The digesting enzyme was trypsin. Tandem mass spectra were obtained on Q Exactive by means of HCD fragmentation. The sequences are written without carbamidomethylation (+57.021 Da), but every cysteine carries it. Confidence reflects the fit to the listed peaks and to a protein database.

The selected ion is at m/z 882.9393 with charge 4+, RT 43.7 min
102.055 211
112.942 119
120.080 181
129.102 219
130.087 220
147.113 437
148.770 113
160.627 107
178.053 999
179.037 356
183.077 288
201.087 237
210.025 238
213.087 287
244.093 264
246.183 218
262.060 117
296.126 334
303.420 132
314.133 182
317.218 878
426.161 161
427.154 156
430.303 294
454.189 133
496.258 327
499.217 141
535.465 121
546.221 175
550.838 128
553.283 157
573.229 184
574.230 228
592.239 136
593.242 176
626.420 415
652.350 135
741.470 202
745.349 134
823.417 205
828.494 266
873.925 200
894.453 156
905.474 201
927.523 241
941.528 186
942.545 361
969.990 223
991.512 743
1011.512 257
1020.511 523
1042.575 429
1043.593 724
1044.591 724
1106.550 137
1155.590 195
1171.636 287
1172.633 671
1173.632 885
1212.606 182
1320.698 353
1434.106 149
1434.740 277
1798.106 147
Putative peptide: VAGLGLDKKPLNQSADSDETPDTANPADTSLLM(+15.99)K
Est. probability: 0.60
Other possibilities: anything else, probability 0.40
Observed mass: 3527.728 Da
Annotated peaks: immonium E = 102.055, y1-H2O = 129.102, y1-NH3 = 130.087, y1 = 147.113, int(TPD-H2O) = 296.126, int(TPD) = 314.133, y9^2 = 496.258, int(PDTAN) = 499.217, y10^2 = 553.283, y14^2 = 745.349, y7 = 823.417, y8 = 894.453, b18^2 = 905.474, b19^2 = 969.990, y9 = 991.512, b20-H2O^2 = 1011.512, b20^2 = 1020.511, b24^2 = 1212.606
Looks chimeric with: EAENFETNSNPVIAVK (2+, m/z 881.44): b2 = 201.087, y2 = 246.183, y3 = 317.218, y4 = 430.303, y6 = 626.420, y11 = 1171.636